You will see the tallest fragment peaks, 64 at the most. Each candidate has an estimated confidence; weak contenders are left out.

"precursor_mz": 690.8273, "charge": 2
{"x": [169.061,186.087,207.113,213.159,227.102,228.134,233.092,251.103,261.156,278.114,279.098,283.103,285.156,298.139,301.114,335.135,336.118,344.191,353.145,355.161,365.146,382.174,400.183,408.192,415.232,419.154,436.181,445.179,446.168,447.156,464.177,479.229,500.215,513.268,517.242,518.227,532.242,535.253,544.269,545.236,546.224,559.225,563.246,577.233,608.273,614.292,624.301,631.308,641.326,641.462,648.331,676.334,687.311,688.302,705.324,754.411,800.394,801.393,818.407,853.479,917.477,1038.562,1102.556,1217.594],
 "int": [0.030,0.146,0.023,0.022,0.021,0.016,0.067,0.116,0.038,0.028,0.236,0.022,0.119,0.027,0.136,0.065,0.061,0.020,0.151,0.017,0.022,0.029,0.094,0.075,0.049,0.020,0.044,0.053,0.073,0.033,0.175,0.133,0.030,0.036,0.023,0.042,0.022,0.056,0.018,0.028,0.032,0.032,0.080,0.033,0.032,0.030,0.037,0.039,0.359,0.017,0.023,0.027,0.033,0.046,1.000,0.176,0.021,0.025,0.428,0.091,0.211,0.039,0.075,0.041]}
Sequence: YN[Deamidated]GQVLPEAM[Oxidation]NK - 99%
Precursor error: +0.7 ppm
Bonds covered: 10 of 11
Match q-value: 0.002
Source protein: Vitellogenin (RvY_01073-1, A0A1D1UL42)
Measured neutral mass: 1379.640 Da
Peak labels:
186.087  int(GQ)
213.159  int(VL)
227.102  int(PE)
228.134  int(QV)
251.103  a2
261.156  y2
279.098  b2
285.156  int(GQV)
298.139  int(PEA)
301.114  int(N[Deamidated]GQ)
336.118  b3
344.191  y3-CH4SO
400.183  int(N[Deamidated]GQV)
408.192  y3
415.232  y4-CH4SO
436.181  a4
445.179  int(PEAM[Oxidation])
446.168  b4-H2O
447.156  b4-NH3
464.177  b4
479.229  y4
535.253  a5
545.236  b5-H2O
546.224  b5-NH3
563.246  b5
608.273  y5
641.326  y6-CH4SO
648.331  a6
676.334  b6
687.311  y6-H2O
688.302  y6-NH3
705.324  y6
754.411  y7-CH4SO
800.394  y7-H2O
818.407  y7
853.479  y8-CH4SO
917.477  y8
1038.562  y10-CH4SO
1102.556  y10
1217.594  y11

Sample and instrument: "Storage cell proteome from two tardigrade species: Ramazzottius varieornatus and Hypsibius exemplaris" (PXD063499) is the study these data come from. Organisms in this study: Ramazzottius varieornatus and Hypsibius exemplaris. Sample conditions: material: storage cells; treatment: starved 48 h. Protein cleavage by trypsin. MS instrument: Orbitrap Exploris 480 | fragmentation: HCD.